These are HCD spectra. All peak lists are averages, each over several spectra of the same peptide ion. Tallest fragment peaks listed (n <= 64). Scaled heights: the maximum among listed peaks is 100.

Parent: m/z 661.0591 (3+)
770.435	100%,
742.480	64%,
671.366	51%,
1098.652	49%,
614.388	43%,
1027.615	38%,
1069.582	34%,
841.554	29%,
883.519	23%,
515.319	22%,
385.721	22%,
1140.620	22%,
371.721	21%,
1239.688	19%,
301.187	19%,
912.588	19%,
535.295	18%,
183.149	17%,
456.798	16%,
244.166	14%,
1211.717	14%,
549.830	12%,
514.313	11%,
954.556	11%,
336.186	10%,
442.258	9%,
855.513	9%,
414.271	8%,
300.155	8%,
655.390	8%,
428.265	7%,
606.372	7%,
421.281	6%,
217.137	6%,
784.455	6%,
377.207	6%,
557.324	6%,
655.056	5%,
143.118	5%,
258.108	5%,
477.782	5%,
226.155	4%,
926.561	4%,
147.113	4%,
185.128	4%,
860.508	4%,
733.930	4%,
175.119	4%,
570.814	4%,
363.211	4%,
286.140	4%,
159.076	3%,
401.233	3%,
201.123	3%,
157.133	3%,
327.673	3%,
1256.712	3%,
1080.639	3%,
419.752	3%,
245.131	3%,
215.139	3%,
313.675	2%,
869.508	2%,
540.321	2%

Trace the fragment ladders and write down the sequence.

The precursor has m/z 661.0591 and charge 3+, which gives a neutral mass of 1980.155 Da.

y ladder, read from the C-terminal end, beginning with water plus a proton (19.018):
y1 147.113: +128.095 = K
y2 244.166: +97.053 = P
y3 301.187: +57.021 = G
y4 414.271: +113.084 = L/I
y5 515.319: +101.048 = T
y6 614.388: +99.069 = V
y7 742.480: +128.092 = K
y8 841.554: +99.074 = V
y9 912.588: +71.034 = A
y10 1027.615: +115.027 = D
y11 1098.652: +71.037 = A
Remainder from the last y ion to MH+: 882.51 = an open gap

Here is the b series, read from the N-terminus and starting from a proton (1.007):
b2 245.131: +244.124 = a gap (could be F + P, or L/I + M, in either order)
b3 401.233: +156.102 = R
b? 557.324: +156.091 = a gap (could be R, or G + V, in either order)
b? 671.366: +114.042 = N
b? 770.435: +99.069 = V
b? 883.519: +113.084 = L/I
b? 954.556: +71.037 = A
b? 1069.582: +115.026 = D
b? 1140.620: +71.038 = A
b? 1239.688: +99.068 = V

Combined: <244.124>R<156.091>NVLADAVKVTLGPK. These steps give only the mass of each gap. I and L are not distinguished.

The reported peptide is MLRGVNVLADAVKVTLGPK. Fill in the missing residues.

The gap of 244.124 is ML, calculated 244.125.
The gap of 156.091 is GV, calculated 156.090.
The whole peptide comes to 1980.155 Da, against 1980.155 measured.

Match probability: 0.99
Matched peaks: b7+ = 770.435 | y7+ = 742.480 | b6+ = 671.366 | y11+ = 1098.652 | y6+ = 614.388 | y10+ = 1027.615 | b10+ = 1069.582 | y8+ = 841.554 | b8+ = 883.519 | y5+ = 515.319 | b7++ = 385.721 | b11+ = 1140.620 | b12+ = 1239.688 | y3+ = 301.187 | y9+ = 912.588 | b10++ = 535.295 | y9++ = 456.798 | y2+ = 244.166 | y11++ = 549.830 | y10++ = 514.313 | b9+ = 954.556 | b6++ = 336.186 | a8+ = 855.513 | y4+ = 414.271 | internal LAD = 300.155 | precursor-NH3+++ = 655.390 | y12++ = 606.372 | y8++ = 421.281 | a2+ = 217.137 | b15++ = 784.455 | b7-NH3++ = 377.207 | b5+ = 557.324 | precursor-H2O+++ = 655.056 | internal ADA = 258.108 | b9++ = 477.782 | y2-H2O+ = 226.155 | a9+ = 926.561 | y1+ = 147.113 | internal LA = 185.128 | b17-H2O++ = 860.508 | b14++ = 733.930 | b11++ = 570.814 | internal DAV = 286.140 | b3+ = 401.233 | b3++ = 201.123 | internal LA-CO = 157.133 | b6-NH3++ = 327.673 | y11-H2O+ = 1080.639 | b2+ = 245.131 | internal TL = 215.139 | b17++ = 869.508